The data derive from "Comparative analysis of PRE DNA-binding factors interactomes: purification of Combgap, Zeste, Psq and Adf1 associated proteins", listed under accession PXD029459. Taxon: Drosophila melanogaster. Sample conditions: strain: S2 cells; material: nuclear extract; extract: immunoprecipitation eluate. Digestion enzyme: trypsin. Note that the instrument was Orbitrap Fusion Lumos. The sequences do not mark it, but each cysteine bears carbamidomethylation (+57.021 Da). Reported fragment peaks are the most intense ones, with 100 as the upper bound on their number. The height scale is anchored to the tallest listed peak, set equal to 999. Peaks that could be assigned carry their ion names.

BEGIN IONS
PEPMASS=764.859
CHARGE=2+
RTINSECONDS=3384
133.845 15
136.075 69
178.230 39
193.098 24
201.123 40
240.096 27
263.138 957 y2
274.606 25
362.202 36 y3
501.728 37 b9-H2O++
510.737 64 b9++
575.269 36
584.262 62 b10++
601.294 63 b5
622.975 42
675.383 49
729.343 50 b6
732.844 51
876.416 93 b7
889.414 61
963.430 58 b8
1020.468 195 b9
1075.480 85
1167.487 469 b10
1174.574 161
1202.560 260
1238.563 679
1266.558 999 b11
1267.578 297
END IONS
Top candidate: SDRLEQFSGM(+15.99)VPF
Estimated confidence: almost certain
Other contenders: none in contention
Monoisotopic mass: 1527.7028 Da
Matched intensity: 61%
Backbone bonds with an ion: 7 of 12
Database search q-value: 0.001
Protein match: Muscleblind transcript variant 26 (mbl, I7B901)
Protein positions: 175-187
Taxon: Drosophila melanogaster
Specificity: one end was not made by the enzyme
Residues whose order the peaks leave open: S1-E5, P12-F13